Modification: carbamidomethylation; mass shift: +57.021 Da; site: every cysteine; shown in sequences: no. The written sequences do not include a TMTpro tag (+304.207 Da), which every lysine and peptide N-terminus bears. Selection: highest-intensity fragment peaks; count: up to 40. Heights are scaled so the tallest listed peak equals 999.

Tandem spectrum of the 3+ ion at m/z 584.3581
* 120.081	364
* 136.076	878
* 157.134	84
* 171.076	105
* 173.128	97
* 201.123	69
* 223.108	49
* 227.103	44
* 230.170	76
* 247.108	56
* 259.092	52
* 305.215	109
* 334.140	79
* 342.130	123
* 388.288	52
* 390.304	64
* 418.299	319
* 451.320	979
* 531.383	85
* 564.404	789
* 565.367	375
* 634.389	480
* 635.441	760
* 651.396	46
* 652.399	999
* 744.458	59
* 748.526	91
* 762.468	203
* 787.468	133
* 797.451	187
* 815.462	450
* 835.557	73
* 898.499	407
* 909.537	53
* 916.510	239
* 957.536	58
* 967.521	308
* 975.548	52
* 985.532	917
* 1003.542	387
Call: LFSYTSIALK
Estimated confidence: 99%
Molecular formula: C71[13C]14H137N13[15N]4O21
Calculated monoisotopic mass: 1750.0526 Da
Matched intensity: 86%
Backbone bonds with an ion: 9 of 9
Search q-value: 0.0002
Source protein: NHL repeat containing 2 (Nhlrc2, A0ABK0M4I3)
Protein positions: 187-196
Organism: Rattus norvegicus
Precursor neutral mass: 1750.052 Da
Order not fixed by the main ion series: none
Interpreted peaks: y_1 451.320 | y_2 564.404 | y_3 635.441 | y_4 748.526 | y_5 835.557 | b_1 418.299 | b_2 565.367 | b_3 652.399 | b_4 815.462 | b_5 916.510 | b_6 1003.542 | b_3-H2O 634.389 | b_4-H2O 797.451 | b_5-H2O 898.499 | b_6-H2O 985.532 | a_1 390.304 | a_4 787.468 | a_6 975.548 | SI-CO internal 173.128 | SI internal 201.123 | F immonium 120.081 | Y immonium 136.076 | cleaved tag 305.215

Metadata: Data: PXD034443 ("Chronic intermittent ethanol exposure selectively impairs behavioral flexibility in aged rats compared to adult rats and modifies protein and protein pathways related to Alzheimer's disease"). Taxon: Rattus norvegicus. Sample details: material: hippocampus; time: young adult (8 weeks old at start); tmt mix: ethanol gavage and water gavage rats; fraction: 3. Protease: trypsin. Recorded on Q Exactive HF.